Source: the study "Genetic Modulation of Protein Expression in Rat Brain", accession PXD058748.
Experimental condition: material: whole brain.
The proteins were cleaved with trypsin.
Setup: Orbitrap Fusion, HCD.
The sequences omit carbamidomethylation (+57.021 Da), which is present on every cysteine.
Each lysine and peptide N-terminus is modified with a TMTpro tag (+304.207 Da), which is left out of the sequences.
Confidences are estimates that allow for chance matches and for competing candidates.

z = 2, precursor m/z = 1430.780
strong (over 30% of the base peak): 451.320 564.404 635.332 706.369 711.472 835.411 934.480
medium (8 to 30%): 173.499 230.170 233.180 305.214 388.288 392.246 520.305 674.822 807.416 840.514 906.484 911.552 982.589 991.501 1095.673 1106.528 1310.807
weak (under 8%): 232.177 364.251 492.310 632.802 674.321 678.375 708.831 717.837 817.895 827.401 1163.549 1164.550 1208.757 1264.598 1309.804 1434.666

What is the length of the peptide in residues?
22 residues in total.

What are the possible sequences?
1. SQDAEVGDGTTSVTLLAAEFLK 99%

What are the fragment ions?
451.320 -> y1, 564.404 -> y2, 711.472 -> y3, 840.514 -> y4, 911.552 -> y5, 982.589 -> y6, 1095.673 -> y7, 1208.757 -> y8, 1309.804 -> y9, 392.246 -> b1, 520.305 -> b2, 635.332 -> b3, 706.369 -> b4, 835.411 -> b5, 934.480 -> b6, 991.501 -> b7, 1106.528 -> b8, 1163.549 -> b9, 1264.598 -> b10, 1434.666 -> b12-H2O, 364.251 -> a1, 492.310 -> a2, 678.375 -> a4, 807.416 -> a5, 906.484 -> a6, 305.214 -> cleaved tag, 1164.550 -> b9 isotope, 1310.807 -> y9 isotope

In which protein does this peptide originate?
T-complex protein 1 subunit eta (Cct7, A0A8I6AR12), residues 85 to 106 (not unique: other genes encoding it, 2).

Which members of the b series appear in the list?
b1, b2, b3, b4, b5, b6, b7, b8, b9 and b10.

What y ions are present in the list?
y1, y2, y3, y4, y5, y6, y7, y8 and y9.